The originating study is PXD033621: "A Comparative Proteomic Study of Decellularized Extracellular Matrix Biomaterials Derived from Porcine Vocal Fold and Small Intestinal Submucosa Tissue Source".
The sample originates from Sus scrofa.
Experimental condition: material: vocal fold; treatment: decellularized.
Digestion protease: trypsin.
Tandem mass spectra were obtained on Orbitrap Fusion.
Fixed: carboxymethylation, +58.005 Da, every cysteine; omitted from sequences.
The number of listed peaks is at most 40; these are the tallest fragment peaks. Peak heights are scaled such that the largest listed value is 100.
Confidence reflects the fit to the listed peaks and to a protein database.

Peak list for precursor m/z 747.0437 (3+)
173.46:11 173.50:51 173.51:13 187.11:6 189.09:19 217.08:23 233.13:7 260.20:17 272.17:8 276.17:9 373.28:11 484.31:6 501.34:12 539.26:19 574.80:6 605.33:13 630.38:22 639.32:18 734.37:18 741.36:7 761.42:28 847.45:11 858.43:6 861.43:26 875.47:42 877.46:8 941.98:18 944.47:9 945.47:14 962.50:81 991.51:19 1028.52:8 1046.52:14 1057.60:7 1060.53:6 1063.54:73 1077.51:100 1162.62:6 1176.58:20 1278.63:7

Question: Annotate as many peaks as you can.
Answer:
1077.51,b9
1063.54,y9
875.47,y7
761.42,y6
217.08,b2
630.38,y5
1176.58,b10
539.26,b9 2+
189.09,a2
639.32,b11 2+
734.37,b6
260.20,y2
1046.52,y9-NH3
605.33,b5
501.34,y4
847.45,b7
373.28,y3
276.17,int FK
944.47,b8-H2O
741.36,precursor-NH3 3+
484.31,y4-NH3
1162.62,y10

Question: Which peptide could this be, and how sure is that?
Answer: SEFKLELDDVTSNMEQIIK
Confidence: 99%

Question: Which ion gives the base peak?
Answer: m/z 1077.51: b9, the first 9 residues (SEFKLELDD), charge 1+.

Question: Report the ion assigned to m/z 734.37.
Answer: That peak, m/z 734.37, is b6: the first 6 residues (SEFKLE), charge 1+.

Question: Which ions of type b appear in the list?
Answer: b2, b5, b6, b7, b9, b10 and b11.